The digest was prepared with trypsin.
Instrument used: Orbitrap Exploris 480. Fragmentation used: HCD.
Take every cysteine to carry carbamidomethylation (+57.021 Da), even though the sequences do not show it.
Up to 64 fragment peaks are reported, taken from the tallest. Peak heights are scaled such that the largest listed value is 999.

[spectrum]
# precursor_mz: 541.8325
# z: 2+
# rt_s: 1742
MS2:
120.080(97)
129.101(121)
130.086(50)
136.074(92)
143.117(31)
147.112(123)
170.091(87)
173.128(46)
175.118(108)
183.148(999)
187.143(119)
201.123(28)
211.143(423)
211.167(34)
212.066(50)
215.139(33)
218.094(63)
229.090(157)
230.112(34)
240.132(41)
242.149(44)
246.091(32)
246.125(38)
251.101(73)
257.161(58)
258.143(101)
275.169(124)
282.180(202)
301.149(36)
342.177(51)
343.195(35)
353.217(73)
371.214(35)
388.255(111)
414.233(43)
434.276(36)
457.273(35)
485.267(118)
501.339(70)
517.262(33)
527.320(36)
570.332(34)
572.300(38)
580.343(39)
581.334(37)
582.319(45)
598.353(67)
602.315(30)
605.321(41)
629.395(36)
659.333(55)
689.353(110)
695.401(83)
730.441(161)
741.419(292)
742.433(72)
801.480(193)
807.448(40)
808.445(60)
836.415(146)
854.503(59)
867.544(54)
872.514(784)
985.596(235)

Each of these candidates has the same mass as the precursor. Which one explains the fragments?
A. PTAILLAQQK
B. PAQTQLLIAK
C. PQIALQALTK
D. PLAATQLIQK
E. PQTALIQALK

D, sequence PLAATQLIQK.

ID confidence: 99%
Matched peaks:
  183.148 a2+
  872.514 y8+
  211.143 b2+
  985.596 y9+
  282.180 b3+
  801.480 y7+
  730.441 y6+
  275.169 y2+
  147.112 y1+
  129.101 y1-H2O+
  388.255 y3+
  258.143 y2-NH3+
  695.401 b7+
  353.217 b4+
  501.339 y4+
  854.503 y8-H2O+
  257.161 y2-H2O+
  130.086 y1-NH3+
  582.319 b6+
  242.149 internal QL
  414.233 internal ATQL
  629.395 y5+
  301.149 internal ATQ
  343.195 internal TQL
  230.112 internal TQ